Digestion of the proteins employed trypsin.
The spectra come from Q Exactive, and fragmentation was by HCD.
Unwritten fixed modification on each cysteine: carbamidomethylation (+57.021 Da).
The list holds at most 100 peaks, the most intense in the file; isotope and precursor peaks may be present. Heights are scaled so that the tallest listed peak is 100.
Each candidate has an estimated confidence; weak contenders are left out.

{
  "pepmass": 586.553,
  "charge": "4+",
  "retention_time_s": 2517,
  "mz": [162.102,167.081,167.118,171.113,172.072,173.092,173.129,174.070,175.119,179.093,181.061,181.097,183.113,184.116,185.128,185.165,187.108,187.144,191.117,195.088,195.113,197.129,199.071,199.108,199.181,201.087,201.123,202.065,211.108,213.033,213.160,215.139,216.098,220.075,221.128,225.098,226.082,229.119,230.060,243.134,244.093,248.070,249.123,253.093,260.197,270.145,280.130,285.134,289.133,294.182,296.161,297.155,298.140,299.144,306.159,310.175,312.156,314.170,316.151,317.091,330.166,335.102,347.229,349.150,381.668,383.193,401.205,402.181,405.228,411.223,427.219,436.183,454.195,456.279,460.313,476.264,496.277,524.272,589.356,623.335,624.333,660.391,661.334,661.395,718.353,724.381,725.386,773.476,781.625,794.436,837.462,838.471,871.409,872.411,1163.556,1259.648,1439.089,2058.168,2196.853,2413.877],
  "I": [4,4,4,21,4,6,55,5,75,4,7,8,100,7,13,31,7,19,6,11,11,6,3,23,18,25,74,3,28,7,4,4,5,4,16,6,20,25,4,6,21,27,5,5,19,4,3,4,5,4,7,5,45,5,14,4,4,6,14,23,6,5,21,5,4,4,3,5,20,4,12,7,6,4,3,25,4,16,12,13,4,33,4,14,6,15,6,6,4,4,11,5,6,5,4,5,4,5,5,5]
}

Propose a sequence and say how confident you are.
EVSCSIPPTIDHGIITFAVMR
P(correct): 99%

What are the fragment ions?
175.119 = y1 | 201.123 = a2 | 211.108 = b2-H2O | 229.119 = b2 | 289.133 = y2-NH3 | 296.161 = PPT internal | 298.140 = b3-H2O | 299.144 = b3-H2O isotope | 306.159 = y2 | 312.156 = TID-H2O internal | 316.151 = b3 | 317.091 = SCS-H2O internal | 330.166 = TID internal | 335.102 = SCS internal | 405.228 = y3 | 427.219 = PTID internal | 476.264 = y4 | 524.272 = PPTID internal | 623.335 = y5 | 624.333 = y5 isotope | 661.334 = PPTIDH internal | 724.381 = y6 | 725.386 = y6 isotope | 837.462 = y7 | 838.471 = y7 isotope | 1259.648 = y11
Another precursor seems to contribute: SQFHSLGNLIAELSLK (3+), giving 216.098 = b2 | 260.197 = y2 | 347.229 = y3 | 460.313 = y4 | 589.356 = y5 | 660.391 = y6 | 773.476 = y7 | 871.409 = b8